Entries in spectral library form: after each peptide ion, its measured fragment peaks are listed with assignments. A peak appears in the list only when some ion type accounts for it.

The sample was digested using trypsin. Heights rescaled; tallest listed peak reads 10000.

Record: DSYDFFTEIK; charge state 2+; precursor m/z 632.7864
120.08, 393 (immonium F)
129.10, 237 (y1-H2O)
136.08, 1910 (immonium Y)
147.12, 471 (y1)
175.07, 889 (a2)
203.07, 632 (b2)
223.11, 237 (internal SY-CO)
235.10, 471 (internal DF-CO)
251.11, 668 (internal SY)
260.20, 986 (y2)
263.10, 315 (internal DF)
279.10, 435 (internal YD)
348.12, 1473 (b3-H2O)
366.13, 330 (b3)
371.23, 353 (y3-H2O)
389.24, 513 (y3)
463.15, 630 (b4-H2O)
481.15, 1412 (b4)
490.29, 1378 (y4)
610.23, 317 (b5-H2O)
620.35, 237 (y5-NH3)
628.23, 441 (b5)
637.36, 2832 (y5)
757.29, 353 (b6-H2O)
775.29, 367 (b6)
784.42, 6279 (y6)
785.43, 828 (y6 M+1)
876.32, 235 (b7)
881.43, 239 (y7-H2O)
899.45, 10000 (y7)
987.37, 315 (b8-H2O)
1044.49, 355 (y8-H2O)
1062.51, 864 (y8)
1131.52, 279 (y9-H2O)
1264.58, 1461 (p)
How sure: confident

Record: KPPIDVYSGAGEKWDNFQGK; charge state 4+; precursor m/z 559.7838
129.10, 2130 (y1-H2O)
136.08, 3540 (immonium Y)
159.09, 3540 (immonium W)
230.08, 2166 (internal DN)
240.13, 1443 (y4 2+)
332.20, 2166 (y3)
423.22, 6431 (internal PPID)
450.74, 1443 (b8 2+)
551.33, 5024 (b5)
593.30, 2852 (y5)
650.38, 10000 (b6)
703.35, 1443 (y19 3+)
708.36, 2166 (y6)
793.90, 1716 (y14 2+)
813.46, 2852 (b7)
877.37, 1409 (y7-NH3)
894.43, 2003 (y7)
895.42, 901 (y7 M+1)
944.49, 1443 (b17-NH3 2+)
948.45, 1443 (y17-H2O 2+)
1336.64, 2817 (y12)
1423.68, 2166 (y13)
How sure: confident

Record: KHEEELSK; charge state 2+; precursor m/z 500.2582
129.10, 428 (y1-H2O)
130.09, 101 (y1-NH3)
147.12, 126 (y1)
234.15, 415 (y2)
266.16, 101 (b2)
347.23, 229 (y3)
377.20, 101 (b3-H2O)
436.21, 1741 (y7 2+)
476.27, 152 (y4)
605.31, 402 (y5)
653.28, 125 (b5)
716.36, 178 (y6-H2O)
734.36, 1107 (y6)
738.37, 101 (a6)
766.37, 277 (b6)
835.39, 179 (b7-H2O)
853.40, 257 (b7)
871.42, 2018 (y7)
999.51, 10000 (p)
How sure: confident

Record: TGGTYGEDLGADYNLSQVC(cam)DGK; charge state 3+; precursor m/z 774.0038
136.07, 2413 (immonium Y)
147.12, 541 (y1)
200.14, 410 (internal NL-CO)
216.10, 1068 (b3)
228.13, 547 (internal NL)
299.13, 1089 (b4-H2O)
462.20, 1396 (b5-H2O)
479.19, 4463 (y4)
480.21, 547 (b5)
519.22, 608 (b6-H2O)
578.26, 4587 (y5)
648.25, 1225 (b7-H2O)
666.29, 821 (b7)
688.31, 952 (y6-H2O)
689.29, 959 (y6-NH3)
706.32, 3762 (y6)
781.29, 2026 (b8)
793.35, 10000 (y7)
866.39, 684 (a9)
876.38, 1088 (b9-H2O)
894.38, 1075 (b9)
906.44, 2294 (y8)
933.40, 951 (b10-H2O)
1003.46, 814 (y9-NH3)
1004.42, 1848 (b11-H2O)
1020.47, 3384 (y9)
1022.45, 1075 (b11)
1119.44, 421 (b12-H2O)
1137.46, 4724 (b12)
1166.49, 547 (y10-NH3)
1282.56, 547 (b13-H2O)
1298.59, 684 (y11)
1300.56, 677 (b13)
1396.56, 1188 (b14-H2O)
1414.56, 1622 (b14)
1426.61, 821 (y13)
How sure: confident